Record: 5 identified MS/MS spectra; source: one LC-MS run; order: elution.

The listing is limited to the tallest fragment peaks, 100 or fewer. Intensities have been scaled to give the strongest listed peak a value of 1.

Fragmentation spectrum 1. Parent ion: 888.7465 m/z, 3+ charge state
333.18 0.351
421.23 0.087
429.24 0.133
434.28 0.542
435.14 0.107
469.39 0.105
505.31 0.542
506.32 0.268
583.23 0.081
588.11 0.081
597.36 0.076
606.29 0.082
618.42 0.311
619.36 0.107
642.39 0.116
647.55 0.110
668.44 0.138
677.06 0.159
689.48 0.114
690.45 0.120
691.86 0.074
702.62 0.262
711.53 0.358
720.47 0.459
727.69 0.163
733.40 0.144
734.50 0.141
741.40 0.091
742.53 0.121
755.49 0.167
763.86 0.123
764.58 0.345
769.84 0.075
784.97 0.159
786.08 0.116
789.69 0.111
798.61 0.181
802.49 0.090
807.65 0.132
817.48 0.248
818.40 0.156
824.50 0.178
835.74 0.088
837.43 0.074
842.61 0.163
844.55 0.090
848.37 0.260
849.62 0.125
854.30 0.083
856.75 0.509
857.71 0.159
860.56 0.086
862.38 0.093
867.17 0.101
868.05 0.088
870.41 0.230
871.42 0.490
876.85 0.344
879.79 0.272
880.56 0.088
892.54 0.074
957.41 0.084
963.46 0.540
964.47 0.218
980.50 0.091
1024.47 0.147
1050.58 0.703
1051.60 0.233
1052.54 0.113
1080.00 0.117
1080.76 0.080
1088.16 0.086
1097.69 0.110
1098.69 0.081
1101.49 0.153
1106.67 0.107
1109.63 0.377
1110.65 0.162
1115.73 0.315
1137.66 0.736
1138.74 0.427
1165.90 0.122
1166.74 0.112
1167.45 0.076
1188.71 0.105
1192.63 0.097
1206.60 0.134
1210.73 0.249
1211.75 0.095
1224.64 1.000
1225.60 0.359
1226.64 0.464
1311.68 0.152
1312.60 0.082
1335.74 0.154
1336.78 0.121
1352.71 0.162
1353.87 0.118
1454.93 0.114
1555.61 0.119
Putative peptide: IRGAAGYQYETTQSSSDDDLATSAR with an M+1 precursor - high, 99%
Ion assignments: {"y3": 333.18, "y4": 434.28, "y4 iso1": 435.14, "b5": 469.39, "y5": 505.31, "y6": 618.42, "y6 iso1": 619.36, "b12-H2O^2": 647.55, "y13^2": 677.06, "b7": 689.48, "b13-H2O^2": 711.53, "b13^2": 720.47, "y14^2": 727.69, "y7": 733.40, "b14^2": 763.86, "b15-H2O^2": 798.61, "b15^2": 807.65, "b8": 817.48, "b8 iso1": 818.40, "y8": 848.37, "y9": 963.46, "y9 iso1": 964.47, "b9": 980.50, "y10": 1050.58, "y10 iso1": 1051.60, "b20^2": 1080.00, "b21-H2O^2": 1106.67, "b10": 1109.63, "b10 iso1": 1110.65, "b21^2": 1115.73, "y11": 1137.66, "y11 iso1": 1138.74, "b11-H2O": 1192.63, "b11": 1210.73, "b11 iso1": 1211.75, "y12": 1224.64, "y12 iso1": 1225.60, "b12": 1311.68, "b12 iso1": 1312.60, "y13": 1352.71, "y13 iso1": 1353.87}

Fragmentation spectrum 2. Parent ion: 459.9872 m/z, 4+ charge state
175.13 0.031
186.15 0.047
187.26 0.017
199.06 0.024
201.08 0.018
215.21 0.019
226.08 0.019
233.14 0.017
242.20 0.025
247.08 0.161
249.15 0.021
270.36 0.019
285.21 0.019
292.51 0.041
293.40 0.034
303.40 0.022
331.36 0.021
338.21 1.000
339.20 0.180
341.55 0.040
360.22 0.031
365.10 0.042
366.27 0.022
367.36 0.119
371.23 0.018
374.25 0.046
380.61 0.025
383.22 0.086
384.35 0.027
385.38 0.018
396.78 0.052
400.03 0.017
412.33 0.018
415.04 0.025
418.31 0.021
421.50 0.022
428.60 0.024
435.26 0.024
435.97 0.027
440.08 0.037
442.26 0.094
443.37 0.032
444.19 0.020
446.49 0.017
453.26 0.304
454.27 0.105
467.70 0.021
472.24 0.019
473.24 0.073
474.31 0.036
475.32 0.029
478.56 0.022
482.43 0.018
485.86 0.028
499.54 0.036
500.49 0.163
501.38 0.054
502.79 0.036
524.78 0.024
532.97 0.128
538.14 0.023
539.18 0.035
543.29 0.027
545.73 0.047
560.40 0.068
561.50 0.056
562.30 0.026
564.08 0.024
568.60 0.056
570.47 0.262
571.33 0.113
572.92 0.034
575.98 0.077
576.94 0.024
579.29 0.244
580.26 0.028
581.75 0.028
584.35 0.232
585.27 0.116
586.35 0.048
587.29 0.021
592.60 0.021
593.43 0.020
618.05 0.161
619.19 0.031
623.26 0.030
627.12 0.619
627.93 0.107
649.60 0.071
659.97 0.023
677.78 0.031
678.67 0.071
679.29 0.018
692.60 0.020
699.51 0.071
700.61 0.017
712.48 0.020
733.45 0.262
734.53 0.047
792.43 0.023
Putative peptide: TGSHVGFTRPVIMDYR with an M+1 precursor - high, 99%
Ion assignments: {"y1": 175.13, "y2": 338.21, "b4": 383.22, "b4 iso1": 384.35, "y3": 453.26, "y3 iso1": 454.27, "b14^3": 500.49, "b11^2": 570.47, "y15^3": 579.29, "y4": 584.35, "y4 iso1": 585.27, "b12-H2O^2": 618.05, "b12^2": 627.12}

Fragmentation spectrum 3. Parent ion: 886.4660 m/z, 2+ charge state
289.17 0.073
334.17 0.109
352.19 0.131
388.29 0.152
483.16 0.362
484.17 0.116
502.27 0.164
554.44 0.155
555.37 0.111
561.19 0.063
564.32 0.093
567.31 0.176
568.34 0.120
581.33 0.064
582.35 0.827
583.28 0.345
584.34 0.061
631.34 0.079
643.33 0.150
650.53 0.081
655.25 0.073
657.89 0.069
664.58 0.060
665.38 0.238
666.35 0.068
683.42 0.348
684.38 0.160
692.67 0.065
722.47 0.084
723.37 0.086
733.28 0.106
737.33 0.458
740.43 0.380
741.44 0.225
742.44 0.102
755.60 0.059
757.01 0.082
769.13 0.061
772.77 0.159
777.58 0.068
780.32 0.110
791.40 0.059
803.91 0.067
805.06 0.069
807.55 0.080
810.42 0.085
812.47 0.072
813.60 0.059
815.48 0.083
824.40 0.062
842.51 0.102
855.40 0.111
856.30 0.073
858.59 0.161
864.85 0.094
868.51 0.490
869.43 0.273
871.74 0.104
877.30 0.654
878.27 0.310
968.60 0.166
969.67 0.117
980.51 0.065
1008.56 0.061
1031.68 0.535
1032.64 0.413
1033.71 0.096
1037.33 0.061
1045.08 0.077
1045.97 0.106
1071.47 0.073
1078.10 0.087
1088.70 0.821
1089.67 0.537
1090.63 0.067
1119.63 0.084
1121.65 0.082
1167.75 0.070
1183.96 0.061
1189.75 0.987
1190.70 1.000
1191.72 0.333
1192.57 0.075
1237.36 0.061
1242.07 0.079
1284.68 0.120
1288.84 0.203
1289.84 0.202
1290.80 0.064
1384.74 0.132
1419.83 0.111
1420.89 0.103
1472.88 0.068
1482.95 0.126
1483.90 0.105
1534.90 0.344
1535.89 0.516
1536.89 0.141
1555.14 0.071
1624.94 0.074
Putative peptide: HVDMVTGPGNIYVVAAK with an M+1 precursor - high, 99%
Ion assignments: {"y3": 289.17, "b3-H2O": 334.17, "b3": 352.19, "y4": 388.29, "b4": 483.16, "b4 iso1": 484.17, "a5": 554.44, "b5-H2O": 564.32, "b5": 582.35, "b5 iso1": 583.28, "y6": 650.53, "b6-H2O": 665.38, "b6": 683.42, "b6 iso1": 684.38, "b7-H2O": 722.47, "b7-NH3": 723.37, "b7": 740.43, "b7 iso1": 741.44, "parent-H2O^2": 877.30, "a10": 980.51, "b10": 1008.56, "y10": 1031.68, "y10 iso1": 1032.64, "y11": 1088.70, "y11 iso1": 1089.67, "b11": 1121.65, "y12": 1189.75, "b12": 1284.68, "y13": 1288.84, "y13 iso1": 1289.84, "y14": 1419.83, "y14 iso1": 1420.89, "b14": 1482.95, "b14 iso1": 1483.90, "y15": 1534.90, "b15-H2O": 1535.89, "b15-H2O iso1": 1536.89, "b16": 1624.94}

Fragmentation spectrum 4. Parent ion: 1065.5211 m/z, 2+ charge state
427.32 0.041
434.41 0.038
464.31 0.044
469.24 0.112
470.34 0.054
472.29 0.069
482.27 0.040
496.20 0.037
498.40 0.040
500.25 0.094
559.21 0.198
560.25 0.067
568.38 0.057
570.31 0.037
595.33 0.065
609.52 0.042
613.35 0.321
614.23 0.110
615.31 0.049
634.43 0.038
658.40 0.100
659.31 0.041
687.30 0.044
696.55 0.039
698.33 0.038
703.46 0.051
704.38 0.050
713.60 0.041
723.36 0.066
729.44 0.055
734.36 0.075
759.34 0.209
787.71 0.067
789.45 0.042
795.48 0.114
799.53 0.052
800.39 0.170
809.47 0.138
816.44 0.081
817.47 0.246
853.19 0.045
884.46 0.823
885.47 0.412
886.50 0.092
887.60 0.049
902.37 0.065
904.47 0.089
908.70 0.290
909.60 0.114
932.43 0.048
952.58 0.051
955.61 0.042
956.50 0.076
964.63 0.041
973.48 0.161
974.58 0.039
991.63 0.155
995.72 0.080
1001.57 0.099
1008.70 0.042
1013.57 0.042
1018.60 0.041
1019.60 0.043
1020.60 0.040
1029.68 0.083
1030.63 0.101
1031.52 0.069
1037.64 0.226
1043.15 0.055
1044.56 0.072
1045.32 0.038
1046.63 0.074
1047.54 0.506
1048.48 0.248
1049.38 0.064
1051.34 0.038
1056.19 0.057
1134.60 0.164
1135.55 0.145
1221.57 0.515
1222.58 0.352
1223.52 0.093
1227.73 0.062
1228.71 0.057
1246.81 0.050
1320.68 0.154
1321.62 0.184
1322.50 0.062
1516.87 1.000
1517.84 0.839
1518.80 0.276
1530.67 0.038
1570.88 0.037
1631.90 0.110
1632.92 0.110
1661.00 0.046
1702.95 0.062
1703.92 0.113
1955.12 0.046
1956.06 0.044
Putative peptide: LAEIADPVVSSYPEVSC(cam)HR with an M+1 precursor - high, 99%
Ion assignments: {"b4": 427.32, "y3": 472.29, "b5": 498.40, "y4": 559.21, "y4 iso1": 560.25, "b6-H2O": 595.33, "b6": 613.35, "b6 iso1": 614.23, "y5": 658.40, "y5 iso1": 659.31, "b8": 809.47, "y14^2": 816.44, "y7": 884.46, "y7 iso1": 885.47, "y16^2 or b9": 908.70, "b10": 995.72, "y18^2": 1008.70, "y8": 1047.54, "y8 iso1": 1048.48, "parent-H2O^2": 1056.19, "y9": 1134.60, "y9 iso1": 1135.55, "y10": 1221.57, "y10 iso1": 1222.58, "b12-H2O": 1227.73, "b12-H2O iso1": 1228.71, "y11": 1320.68, "y13": 1516.87, "y13 iso1": 1517.84, "b15": 1570.88, "y14": 1631.90, "y14 iso1": 1632.92, "y15": 1702.95, "b18": 1955.12, "b18 iso1": 1956.06}

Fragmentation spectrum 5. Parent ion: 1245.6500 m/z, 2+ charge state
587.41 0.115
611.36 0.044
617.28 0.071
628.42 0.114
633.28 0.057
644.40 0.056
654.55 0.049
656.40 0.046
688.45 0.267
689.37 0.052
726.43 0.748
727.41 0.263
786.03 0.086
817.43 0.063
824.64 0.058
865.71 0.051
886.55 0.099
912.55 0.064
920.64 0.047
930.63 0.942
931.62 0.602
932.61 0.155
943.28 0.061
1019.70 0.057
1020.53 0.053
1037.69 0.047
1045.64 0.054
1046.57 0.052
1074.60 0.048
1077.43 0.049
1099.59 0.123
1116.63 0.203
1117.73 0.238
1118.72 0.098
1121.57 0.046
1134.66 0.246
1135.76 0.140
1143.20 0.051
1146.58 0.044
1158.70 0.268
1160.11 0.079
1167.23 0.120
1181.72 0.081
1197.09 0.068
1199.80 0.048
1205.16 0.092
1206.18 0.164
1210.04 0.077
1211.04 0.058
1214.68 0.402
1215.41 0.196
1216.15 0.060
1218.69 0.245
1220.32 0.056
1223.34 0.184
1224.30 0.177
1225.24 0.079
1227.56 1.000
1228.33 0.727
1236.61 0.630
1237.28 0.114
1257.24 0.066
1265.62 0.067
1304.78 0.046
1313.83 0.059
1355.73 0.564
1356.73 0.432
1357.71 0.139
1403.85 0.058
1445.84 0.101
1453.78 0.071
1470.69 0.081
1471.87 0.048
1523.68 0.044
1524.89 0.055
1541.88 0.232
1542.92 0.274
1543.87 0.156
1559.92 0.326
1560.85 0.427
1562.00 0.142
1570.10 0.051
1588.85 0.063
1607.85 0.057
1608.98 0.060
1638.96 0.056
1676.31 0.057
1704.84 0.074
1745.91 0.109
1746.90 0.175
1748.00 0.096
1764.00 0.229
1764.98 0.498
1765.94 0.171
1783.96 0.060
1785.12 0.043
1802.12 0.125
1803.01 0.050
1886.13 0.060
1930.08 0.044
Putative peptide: IREVLDRHDFYDIETPTLTR with an M+1 precursor - high, 99%
Ion assignments: {"y5": 587.41, "b5": 611.36, "y6": 688.45, "y6 iso1": 689.37, "b6": 726.43, "b6 iso1": 727.41, "y7": 817.43, "y8-H2O": 912.55, "y8": 930.63, "y8 iso1": 931.62, "b8": 1019.70, "y9": 1045.64, "b9-H2O": 1116.63, "b9-NH3": 1117.73, "b9-NH3 iso1": 1118.72, "b9": 1134.66, "b9 iso1": 1135.76, "parent-H2O^2": 1236.61, "y11": 1355.73, "y11 iso1": 1356.73, "y12-NH3": 1453.78, "y12": 1470.69, "y12 iso1": 1471.87, "b12-H2O": 1541.88, "b12": 1559.92, "y13": 1607.85, "y13 iso1": 1608.98, "y14-H2O": 1745.91, "y14-NH3": 1746.90, "y14-NH3 iso1": 1748.00, "y14": 1764.00, "b14-H2O": 1783.96, "b14-H2O iso1": 1785.12}

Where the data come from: Sample from Cutibacterium granulosum DSM 20700. The peptides come from proteins digested with trypsin. Acquisition details: instrument Orbitrap Fusion Lumos, fragmentation CID. The fragment scans are low resolution (about ±0.5 m/z).